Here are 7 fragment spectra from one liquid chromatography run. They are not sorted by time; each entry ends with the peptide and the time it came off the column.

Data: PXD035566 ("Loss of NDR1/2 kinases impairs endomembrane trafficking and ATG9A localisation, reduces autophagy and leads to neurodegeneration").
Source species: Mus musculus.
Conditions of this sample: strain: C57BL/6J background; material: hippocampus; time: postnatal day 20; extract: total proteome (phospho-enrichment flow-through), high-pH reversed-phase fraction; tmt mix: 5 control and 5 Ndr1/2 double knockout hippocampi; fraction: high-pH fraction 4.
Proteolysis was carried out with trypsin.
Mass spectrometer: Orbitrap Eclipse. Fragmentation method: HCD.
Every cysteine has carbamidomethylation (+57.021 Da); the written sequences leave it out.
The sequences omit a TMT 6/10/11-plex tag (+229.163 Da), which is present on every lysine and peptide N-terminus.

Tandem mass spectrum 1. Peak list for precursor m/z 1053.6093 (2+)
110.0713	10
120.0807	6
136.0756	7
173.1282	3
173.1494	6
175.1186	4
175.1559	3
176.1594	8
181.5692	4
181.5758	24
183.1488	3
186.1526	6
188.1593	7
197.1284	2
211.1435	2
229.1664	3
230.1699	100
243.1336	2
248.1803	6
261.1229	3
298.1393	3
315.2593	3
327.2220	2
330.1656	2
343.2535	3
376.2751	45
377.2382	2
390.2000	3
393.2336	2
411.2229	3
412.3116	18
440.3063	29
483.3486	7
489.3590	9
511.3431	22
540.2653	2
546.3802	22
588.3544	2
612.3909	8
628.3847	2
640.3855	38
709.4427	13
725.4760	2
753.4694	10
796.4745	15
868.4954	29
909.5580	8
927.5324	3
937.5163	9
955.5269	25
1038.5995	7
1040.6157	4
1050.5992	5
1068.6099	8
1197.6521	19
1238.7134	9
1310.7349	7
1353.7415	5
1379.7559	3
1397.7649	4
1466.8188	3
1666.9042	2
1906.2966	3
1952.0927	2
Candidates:
  PLAEIDSIELSYGIK [99%]
Annotated peaks:
| m/z | ion |
|---|---|
| 376.28 | y1 |
| 489.36 | y2 |
| 546.38 | y3 |
| 709.44 | y4 |
| 796.47 | y5 |
| 909.56 | y6 |
| 1038.60 | y7 |
| 1238.71 | y9 |
| 1353.74 | y10 |
| 1466.82 | y11 |
| 1666.90 | y13 |
| 327.22 | b1 |
| 440.31 | b2 |
| 511.34 | b3 |
| 640.39 | b4 |
| 753.47 | b5 |
| 868.50 | b6 |
| 955.53 | b7 |
| 1068.61 | b8 |
| 1197.65 | b9 |
| 1310.73 | b10 |
| 1397.76 | b11 |
| 937.52 | b7-18 |
| 1050.60 | b8-18 |
| 1379.76 | b11-18 |
| 412.31 | a2 |
| 483.35 | a3 |
| 612.39 | a4 |
| 725.48 | a5 |
| 927.53 | a7 |
| 1040.62 | a8 |
| 243.13 | int. EI |
| 330.17 | int. SIE |
| 136.08 | imm Y |
| 230.17 | cleaved tag |
RT: 152.3 min

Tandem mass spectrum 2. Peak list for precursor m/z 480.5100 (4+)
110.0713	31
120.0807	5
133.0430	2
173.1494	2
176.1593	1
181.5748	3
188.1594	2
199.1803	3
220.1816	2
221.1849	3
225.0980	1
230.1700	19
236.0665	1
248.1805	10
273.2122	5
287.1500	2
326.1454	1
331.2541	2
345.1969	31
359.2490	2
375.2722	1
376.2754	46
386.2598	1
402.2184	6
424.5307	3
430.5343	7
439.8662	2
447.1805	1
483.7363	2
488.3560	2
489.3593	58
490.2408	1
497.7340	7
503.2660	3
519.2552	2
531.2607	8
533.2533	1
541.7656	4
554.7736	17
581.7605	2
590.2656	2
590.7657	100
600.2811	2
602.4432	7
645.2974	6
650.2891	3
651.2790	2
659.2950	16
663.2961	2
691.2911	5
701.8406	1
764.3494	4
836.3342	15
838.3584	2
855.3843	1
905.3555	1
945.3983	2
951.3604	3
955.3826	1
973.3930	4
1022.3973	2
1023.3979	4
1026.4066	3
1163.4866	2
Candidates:
  N[+0.9840]GECFRADHLLK [99%]
Annotated peaks:
| m/z | ion |
|---|---|
| 376.28 | y1 |
| 489.36 | y2 |
| 602.44 | y3 |
| 345.20 | b1 |
| 402.22 | b2 |
| 531.26 | b3 |
| 691.29 | b4 |
| 838.36 | b5 |
| 497.73 | b6(2+) |
| 533.25 | b7(2+) |
| 590.77 | b8(2+) |
| 659.30 | b9(2+) |
| 439.87 | b9(3+) |
| 359.25 | y1-17 |
| 581.76 | b8-18(2+) |
| 650.29 | b9-18(2+) |
| 503.27 | a3 |
| 663.30 | a4 |
| 490.24 | int. FRAD |
| 110.07 | imm H |
| 120.08 | imm F |
| 133.04 | imm C(cam) |
| 230.17 | cleaved tag |
RT: 67.6 min

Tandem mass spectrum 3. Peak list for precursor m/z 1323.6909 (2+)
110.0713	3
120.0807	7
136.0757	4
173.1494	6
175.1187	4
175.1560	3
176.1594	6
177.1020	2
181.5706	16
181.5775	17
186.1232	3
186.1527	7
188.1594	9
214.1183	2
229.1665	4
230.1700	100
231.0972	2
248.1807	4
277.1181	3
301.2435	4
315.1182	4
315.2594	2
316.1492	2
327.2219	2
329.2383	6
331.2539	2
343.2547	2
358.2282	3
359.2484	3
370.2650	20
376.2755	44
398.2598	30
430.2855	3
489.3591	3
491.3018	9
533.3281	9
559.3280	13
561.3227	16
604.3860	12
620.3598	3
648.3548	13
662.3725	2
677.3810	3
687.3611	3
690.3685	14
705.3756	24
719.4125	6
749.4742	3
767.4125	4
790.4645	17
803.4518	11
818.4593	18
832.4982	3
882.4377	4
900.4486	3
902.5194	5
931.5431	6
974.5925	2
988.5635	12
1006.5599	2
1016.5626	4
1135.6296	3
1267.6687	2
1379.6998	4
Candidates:
  PAYSGLLGFEDNFSSLDLDK [99%]
Annotated peaks:
| m/z | ion |
|---|---|
| 376.28 | y1 |
| 491.30 | y2 |
| 604.39 | y3 |
| 719.41 | y4 |
| 832.50 | y5 |
| 1006.56 | y7 |
| 1267.67 | y9 |
| 327.22 | b1 |
| 398.26 | b2 |
| 561.32 | b3 |
| 648.35 | b4 |
| 705.38 | b5 |
| 818.46 | b6 |
| 931.54 | b7 |
| 988.56 | b8 |
| 1135.63 | b9 |
| 1379.70 | b11 |
| 359.25 | y1-17 |
| 687.36 | b5-18 |
| 370.27 | a2 |
| 533.33 | a3 |
| 620.36 | a4 |
| 677.38 | a5 |
| 790.46 | a6 |
| 277.12 | int. FE |
| 316.15 | int. SLD |
| 120.08 | imm F |
| 136.08 | imm Y |
| 230.17 | cleaved tag |
RT: 158.8 min

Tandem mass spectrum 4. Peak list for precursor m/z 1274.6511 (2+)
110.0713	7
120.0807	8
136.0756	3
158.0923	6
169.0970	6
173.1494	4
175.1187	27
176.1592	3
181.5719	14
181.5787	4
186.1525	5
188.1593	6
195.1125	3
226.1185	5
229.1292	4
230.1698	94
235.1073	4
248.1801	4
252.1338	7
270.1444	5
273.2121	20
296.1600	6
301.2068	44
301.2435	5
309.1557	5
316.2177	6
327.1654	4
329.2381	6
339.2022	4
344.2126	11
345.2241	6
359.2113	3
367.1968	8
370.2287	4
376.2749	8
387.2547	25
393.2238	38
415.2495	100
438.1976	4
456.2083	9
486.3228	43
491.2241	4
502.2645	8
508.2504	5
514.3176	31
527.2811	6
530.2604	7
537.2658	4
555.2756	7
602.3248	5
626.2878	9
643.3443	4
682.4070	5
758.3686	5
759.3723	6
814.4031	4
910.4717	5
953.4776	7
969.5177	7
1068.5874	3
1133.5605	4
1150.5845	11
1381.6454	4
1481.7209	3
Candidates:
  ANVPAGTEVVCAPPTAYIDFAR [99%]
Annotated peaks:
| m/z | ion |
|---|---|
| 175.12 | y1 |
| 393.22 | y3 |
| 508.25 | y4 |
| 1150.58 | y10 |
| 1381.65 | y12 |
| 301.21 | b1 |
| 415.25 | b2 |
| 514.32 | b3 |
| 682.41 | b5 |
| 969.52 | b8 |
| 1068.59 | b9 |
| 158.09 | y1-17 |
| 229.13 | y2-17 |
| 491.22 | y4-17 |
| 1133.56 | y10-17 |
| 273.21 | a1 |
| 387.25 | a2 |
| 486.32 | a3 |
| 169.10 | int. PA |
| 195.11 | int. PP |
| 226.12 | int. PAG |
| 235.11 | int. AY |
| 252.13 | int. PTA-18 |
| 270.14 | int. PTA |
| 296.16 | int. PPT |
| 327.17 | int. PAGT |
| 367.20 | int. APPT |
| 456.21 | int. PAGTE |
| 530.26 | int. PPTAY |
| 555.28 | int. PAGTEV |
| 643.34 | int. PPTAYI |
| 120.08 | imm F |
| 136.08 | imm Y |
| 230.17 | cleaved tag |
RT: 121.5 min

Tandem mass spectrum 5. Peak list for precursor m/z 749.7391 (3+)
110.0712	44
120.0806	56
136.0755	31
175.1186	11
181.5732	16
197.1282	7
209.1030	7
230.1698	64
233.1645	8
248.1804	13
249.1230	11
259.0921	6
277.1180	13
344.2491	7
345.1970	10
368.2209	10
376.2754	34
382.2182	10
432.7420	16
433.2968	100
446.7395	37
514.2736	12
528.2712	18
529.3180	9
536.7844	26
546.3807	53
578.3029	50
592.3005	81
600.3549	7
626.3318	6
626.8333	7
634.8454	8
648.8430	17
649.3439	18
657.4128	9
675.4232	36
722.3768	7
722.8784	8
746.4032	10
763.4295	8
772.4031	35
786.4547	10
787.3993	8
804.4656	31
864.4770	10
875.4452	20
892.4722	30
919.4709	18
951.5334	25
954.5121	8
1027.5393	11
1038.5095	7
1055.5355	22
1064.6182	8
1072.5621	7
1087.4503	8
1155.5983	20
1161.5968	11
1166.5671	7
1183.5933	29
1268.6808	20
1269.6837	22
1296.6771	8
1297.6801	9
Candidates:
  RFTEEYQLFEELGK [99%]
Annotated peaks:
| m/z | ion |
|---|---|
| 376.28 | y1 |
| 433.30 | y2 |
| 546.38 | y3 |
| 675.42 | y4 |
| 804.47 | y5 |
| 951.53 | y6 |
| 1064.62 | y7 |
| 763.43 | b4 |
| 382.22 | b4(2+) |
| 892.47 | b5 |
| 446.74 | b5(2+) |
| 1055.54 | b6 |
| 528.27 | b6(2+) |
| 1183.59 | b7 |
| 592.30 | b7(2+) |
| 1296.68 | b8 |
| 648.84 | b8(2+) |
| 722.38 | b9(2+) |
| 657.41 | y4-18 |
| 786.45 | y5-18 |
| 746.40 | b4-17 |
| 875.45 | b5-17 |
| 1038.51 | b6-17 |
| 1166.57 | b7-17 |
| 864.48 | a5 |
| 1027.54 | a6 |
| 1155.60 | a7 |
| 1268.68 | a8 |
| 249.12 | int. FT |
| 259.09 | int. EE |
| 277.12 | int. FE |
| 120.08 | imm F |
| 136.08 | imm Y |
| 230.17 | cleaved tag |
| 649.34 | b8(2+) M+1 |
| 722.88 | b9(2+) M+1 |
| 1269.68 | a8 M+1 |
| 1297.68 | b8 M+1 |
RT: 119.7 min

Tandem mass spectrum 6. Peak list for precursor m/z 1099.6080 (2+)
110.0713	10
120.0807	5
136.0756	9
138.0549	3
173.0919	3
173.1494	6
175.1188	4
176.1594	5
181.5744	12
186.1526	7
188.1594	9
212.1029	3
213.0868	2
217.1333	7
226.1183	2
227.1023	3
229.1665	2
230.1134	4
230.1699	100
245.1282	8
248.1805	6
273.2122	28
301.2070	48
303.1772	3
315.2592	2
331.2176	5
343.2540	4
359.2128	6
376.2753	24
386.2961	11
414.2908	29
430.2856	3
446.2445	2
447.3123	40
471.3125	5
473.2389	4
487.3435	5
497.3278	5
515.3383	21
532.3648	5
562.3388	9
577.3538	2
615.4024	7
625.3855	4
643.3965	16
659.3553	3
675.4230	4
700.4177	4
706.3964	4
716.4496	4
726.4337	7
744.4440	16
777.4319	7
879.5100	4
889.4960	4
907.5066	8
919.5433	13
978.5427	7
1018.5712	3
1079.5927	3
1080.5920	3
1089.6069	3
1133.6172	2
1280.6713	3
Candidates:
  ALTQTYATAEPFIDAK [99%]
Annotated peaks:
| m/z | ion |
|---|---|
| 376.28 | y1 |
| 447.31 | y2 |
| 562.34 | y3 |
| 675.42 | y4 |
| 919.54 | y6 |
| 301.21 | b1 |
| 414.29 | b2 |
| 515.34 | b3 |
| 643.40 | b4 |
| 744.44 | b5 |
| 907.51 | b6 |
| 978.54 | b7 |
| 1079.59 | b8 |
| 430.29 | y2-17 |
| 497.33 | b3-18 |
| 625.39 | b4-18 |
| 726.43 | b5-18 |
| 889.50 | b6-18 |
| 273.21 | a1 |
| 386.30 | a2 |
| 487.34 | a3 |
| 615.40 | a4 |
| 716.45 | a5 |
| 879.51 | a6 |
| 173.09 | int. AT |
| 212.10 | int. TQ-18 |
| 217.13 | int. PF-28 |
| 227.10 | int. EP |
| 230.11 | int. TQ |
| 245.13 | int. PF |
| 473.24 | int. PFID |
| 120.08 | imm F |
| 136.08 | imm Y |
| 230.17 | cleaved tag |
| 1080.59 | b8 M+1 |
RT: 113.7 min

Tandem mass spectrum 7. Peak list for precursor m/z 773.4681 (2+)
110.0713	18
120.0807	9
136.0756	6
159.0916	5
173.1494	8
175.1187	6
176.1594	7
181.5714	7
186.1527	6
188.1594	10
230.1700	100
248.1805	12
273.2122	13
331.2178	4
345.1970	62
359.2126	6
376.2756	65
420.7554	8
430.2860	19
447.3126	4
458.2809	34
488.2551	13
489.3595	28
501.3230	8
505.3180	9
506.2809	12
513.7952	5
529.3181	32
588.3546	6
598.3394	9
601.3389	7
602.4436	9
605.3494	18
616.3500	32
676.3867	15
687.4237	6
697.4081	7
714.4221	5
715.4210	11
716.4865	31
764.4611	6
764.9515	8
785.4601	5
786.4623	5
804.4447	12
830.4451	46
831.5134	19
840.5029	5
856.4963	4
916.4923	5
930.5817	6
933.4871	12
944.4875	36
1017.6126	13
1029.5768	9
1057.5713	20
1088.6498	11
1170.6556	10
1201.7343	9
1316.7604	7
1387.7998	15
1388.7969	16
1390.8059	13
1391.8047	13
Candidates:
  DLASVN[+0.9840]NLLK [99%]
Annotated peaks:
| m/z | ion |
|---|---|
| 376.28 | y1 |
| 489.36 | y2 |
| 602.44 | y3 |
| 716.49 | y4 |
| 831.51 | y5 |
| 930.58 | y6 |
| 1017.61 | y7 |
| 1088.65 | y8 |
| 1201.73 | y9 |
| 345.20 | b1 |
| 458.28 | b2 |
| 529.32 | b3 |
| 616.35 | b4 |
| 715.42 | b5 |
| 830.45 | b6 |
| 944.49 | b7 |
| 1057.57 | b8 |
| 1170.66 | b9 |
| 598.34 | b4-18 |
| 697.41 | b5-18 |
| 430.29 | a2 |
| 501.32 | a3 |
| 588.35 | a4 |
| 687.42 | a5 |
| 916.49 | a7 |
| 1029.58 | a8 |
| 764.46 | precursor-18(2+) |
| 764.95 | precursor-17(2+) |
| 230.17 | cleaved tag |
RT: 115.1 min